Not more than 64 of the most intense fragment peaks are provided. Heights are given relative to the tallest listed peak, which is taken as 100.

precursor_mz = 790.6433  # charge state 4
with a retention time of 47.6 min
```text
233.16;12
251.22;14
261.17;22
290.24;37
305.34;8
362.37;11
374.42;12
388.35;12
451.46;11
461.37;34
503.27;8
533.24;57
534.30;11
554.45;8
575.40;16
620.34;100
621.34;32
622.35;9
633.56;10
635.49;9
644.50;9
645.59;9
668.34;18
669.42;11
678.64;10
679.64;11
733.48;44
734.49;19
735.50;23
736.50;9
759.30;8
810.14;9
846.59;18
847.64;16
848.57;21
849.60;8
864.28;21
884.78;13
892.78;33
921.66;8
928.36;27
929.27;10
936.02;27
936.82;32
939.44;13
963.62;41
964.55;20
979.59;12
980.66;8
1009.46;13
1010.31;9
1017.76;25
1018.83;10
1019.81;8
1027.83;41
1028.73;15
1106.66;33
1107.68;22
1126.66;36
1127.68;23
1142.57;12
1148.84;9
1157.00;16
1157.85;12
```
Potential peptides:
#1 [+304.2054]-GVNC[+57.0215]IDYYSGGDK[+304.2054]P[+15.9949]YLISGADDR: 0.30
Neutral mass: 3158.544 Da
Ions assigned:
- y2, 290.24
- y5, 533.24
- y6, 620.34
- y7, 733.48
- y8, 846.59
- y9, 1009.46
- y13++, 864.28
- y14++, 892.78
- y15++, 936.02
- y16++, 1017.76
- b1, 362.37
- b2, 461.37
- b3, 575.40
- b4, 735.50
- b5, 848.57
- b6, 963.62
- b7, 1126.66
- b15-H2O++, 1148.84
- y5 isotope, 534.30
- y6 isotope, 621.34
- y7 isotope, 734.49
- b4 isotope, 736.50
- b5 isotope, 849.60
- b6 isotope, 964.55
- y9 isotope, 1010.31
- b7 isotope, 1127.68

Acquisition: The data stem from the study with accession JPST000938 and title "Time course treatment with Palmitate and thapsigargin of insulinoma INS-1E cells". Organism: Rattus rattus. The sample: material: INS-1E insulinoma cells; strain: INS-1E. Digestion protease: trypsin. Which instrument and fragmentation? LTQ Orbitrap Velos and CID. The fragment scans are low resolution (about ±0.5 m/z).